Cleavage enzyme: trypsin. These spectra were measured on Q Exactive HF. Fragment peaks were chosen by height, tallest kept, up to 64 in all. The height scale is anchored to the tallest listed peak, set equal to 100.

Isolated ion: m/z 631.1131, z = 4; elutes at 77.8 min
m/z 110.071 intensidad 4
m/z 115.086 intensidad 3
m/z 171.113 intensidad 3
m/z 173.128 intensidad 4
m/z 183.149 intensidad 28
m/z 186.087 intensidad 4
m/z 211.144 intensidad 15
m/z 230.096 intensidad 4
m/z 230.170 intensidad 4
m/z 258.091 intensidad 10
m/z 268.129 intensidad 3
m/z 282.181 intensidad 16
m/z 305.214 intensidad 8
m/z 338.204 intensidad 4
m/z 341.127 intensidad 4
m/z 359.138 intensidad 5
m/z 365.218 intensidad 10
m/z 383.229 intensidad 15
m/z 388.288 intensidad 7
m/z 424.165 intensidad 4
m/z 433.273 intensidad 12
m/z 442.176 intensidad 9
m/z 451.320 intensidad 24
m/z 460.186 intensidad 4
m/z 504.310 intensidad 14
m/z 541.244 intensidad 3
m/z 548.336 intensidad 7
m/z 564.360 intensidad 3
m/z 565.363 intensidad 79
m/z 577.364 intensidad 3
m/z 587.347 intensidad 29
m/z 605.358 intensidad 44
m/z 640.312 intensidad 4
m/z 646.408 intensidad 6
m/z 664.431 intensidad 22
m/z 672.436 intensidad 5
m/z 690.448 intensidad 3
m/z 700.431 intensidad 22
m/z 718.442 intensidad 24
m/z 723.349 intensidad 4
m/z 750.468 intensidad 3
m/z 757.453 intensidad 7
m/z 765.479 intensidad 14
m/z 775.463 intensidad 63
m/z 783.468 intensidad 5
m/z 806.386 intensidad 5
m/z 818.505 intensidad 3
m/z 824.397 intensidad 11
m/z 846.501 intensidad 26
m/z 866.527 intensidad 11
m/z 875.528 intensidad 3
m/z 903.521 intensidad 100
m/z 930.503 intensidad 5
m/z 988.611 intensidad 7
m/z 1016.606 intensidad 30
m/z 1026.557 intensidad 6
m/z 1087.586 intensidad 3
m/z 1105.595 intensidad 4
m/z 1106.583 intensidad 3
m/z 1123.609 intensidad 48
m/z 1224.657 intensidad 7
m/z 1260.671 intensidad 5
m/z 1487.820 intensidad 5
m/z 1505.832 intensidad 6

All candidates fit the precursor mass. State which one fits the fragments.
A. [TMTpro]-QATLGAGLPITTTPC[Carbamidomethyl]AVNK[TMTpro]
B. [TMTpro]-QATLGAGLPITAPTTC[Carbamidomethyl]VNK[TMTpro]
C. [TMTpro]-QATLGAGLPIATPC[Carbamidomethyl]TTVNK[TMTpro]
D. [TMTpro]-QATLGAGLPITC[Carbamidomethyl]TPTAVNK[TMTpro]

C, sequence [TMTpro]-QATLGAGLPIATPC[Carbamidomethyl]TTVNK[TMTpro]. Ion types: b and y; matched: 12 for A, 14 for B, 17 for C and 13 for D.

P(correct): 0.99
Marked peaks:
| m/z | ion |
|---|---|
| 451.32 | y1 |
| 565.36 | y2 |
| 664.43 | y3 |
| 765.48 | y4 |
| 866.53 | y5 |
| 1026.56 | y6 |
| 1123.61 | y7 |
| 1224.66 | y8 |
| 1505.83 | y11 |
| 433.27 | b1 |
| 504.31 | b2 |
| 605.36 | b3 |
| 718.44 | b4 |
| 775.46 | b5 |
| 846.50 | b6 |
| 903.52 | b7 |
| 1016.61 | b8 |
| 548.34 | y2-NH3 |
| 1105.60 | y7-H2O |
| 1106.58 | y7-NH3 |
| 1487.82 | y11-H2O |
| 587.35 | b3-H2O |
| 700.43 | b4-H2O |
| 757.45 | b5-H2O |
| 577.36 | a3 |
| 690.45 | a4 |
| 818.51 | a6 |
| 875.53 | a7 |
| 988.61 | a8 |
| 171.11 | internal LG |
| 183.15 | internal LP-CO |
| 186.09 | internal GAG |
| 211.14 | internal LP |
| 230.10 | internal PC[Carbamidomethyl]-CO |
| 258.09 | internal PC[Carbamidomethyl] |
| 282.18 | internal PIA |
| 341.13 | internal TPC[Carbamidomethyl]-H2O |
| 359.14 | internal TPC[Carbamidomethyl] |
| 383.23 | internal PIAT |
| 460.19 | internal TPC[Carbamidomethyl]T |
| 640.31 | internal PIATPC[Carbamidomethyl] |
| 305.21 | tag ion |